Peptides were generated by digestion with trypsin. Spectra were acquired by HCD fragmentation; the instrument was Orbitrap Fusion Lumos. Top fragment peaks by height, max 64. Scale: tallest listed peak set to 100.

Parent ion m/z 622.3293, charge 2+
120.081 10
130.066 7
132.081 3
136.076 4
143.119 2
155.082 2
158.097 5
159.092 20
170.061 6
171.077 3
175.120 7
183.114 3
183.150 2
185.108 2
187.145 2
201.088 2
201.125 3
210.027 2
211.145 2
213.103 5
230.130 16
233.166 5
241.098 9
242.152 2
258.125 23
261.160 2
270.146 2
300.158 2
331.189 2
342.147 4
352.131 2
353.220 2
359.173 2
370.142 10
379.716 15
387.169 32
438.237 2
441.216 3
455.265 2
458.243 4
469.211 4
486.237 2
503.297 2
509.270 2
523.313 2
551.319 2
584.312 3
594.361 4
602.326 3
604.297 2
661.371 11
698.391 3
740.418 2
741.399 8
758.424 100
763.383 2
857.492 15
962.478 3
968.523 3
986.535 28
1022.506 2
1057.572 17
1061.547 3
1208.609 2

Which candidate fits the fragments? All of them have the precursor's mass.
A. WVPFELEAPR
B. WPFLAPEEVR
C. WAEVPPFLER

C

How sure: near certain, 99%
Peak assignments:
* 120.081 = immonium F
* 159.092 = immonium W
* 175.120 = y1
* 201.088 = int AE
* 230.130 = a2
* 233.166 = int FL-CO
* 258.125 = b2
* 261.160 = int FL
* 300.158 = int AEV
* 331.189 = y5++
* 359.173 = a3
* 379.716 = y6++
* 387.169 = b3
* 455.265 = int PPFL
* 458.243 = a4
* 486.237 = b4
* 584.312 = int PPFLE
* 661.371 = y5
* 740.418 = y6-H2O
* 741.399 = y6-NH3
* 758.424 = y6
* 857.492 = y7
* 968.523 = y8-H2O
* 986.535 = y8
* 1057.572 = y9